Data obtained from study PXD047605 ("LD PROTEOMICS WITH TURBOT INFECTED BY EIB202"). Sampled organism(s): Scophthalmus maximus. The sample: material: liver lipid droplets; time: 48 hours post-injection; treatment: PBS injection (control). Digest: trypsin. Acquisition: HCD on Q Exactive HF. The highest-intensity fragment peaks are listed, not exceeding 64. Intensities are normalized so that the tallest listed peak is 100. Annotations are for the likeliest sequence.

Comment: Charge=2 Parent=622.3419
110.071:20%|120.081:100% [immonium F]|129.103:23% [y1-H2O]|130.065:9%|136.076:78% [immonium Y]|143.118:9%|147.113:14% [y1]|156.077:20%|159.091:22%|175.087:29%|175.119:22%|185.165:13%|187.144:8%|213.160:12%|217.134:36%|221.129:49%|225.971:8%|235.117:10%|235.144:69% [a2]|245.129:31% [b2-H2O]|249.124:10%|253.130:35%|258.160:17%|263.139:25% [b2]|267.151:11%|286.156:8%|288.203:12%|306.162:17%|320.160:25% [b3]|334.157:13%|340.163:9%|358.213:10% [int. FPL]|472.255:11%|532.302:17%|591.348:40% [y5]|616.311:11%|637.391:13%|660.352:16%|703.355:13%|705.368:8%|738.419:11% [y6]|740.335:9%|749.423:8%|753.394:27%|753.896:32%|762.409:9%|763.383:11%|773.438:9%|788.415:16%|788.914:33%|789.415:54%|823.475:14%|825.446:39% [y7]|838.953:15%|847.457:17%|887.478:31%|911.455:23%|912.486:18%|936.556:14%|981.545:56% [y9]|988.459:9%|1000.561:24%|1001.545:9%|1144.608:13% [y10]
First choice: VYGVSFPLFSK, 99%
Modified residues: none; Monoisotopic mass: 1242.6649 Da; Precursor mass error: +3.5 ppm; Share of listed intensity explained: 38%; Bond coverage: 7 of 10; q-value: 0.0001; From protein: Glutathione peroxidase (gpx7, A0A2U9C1H5); Species: Scophthalmus maximus; Measured neutral mass: 1242.669 Da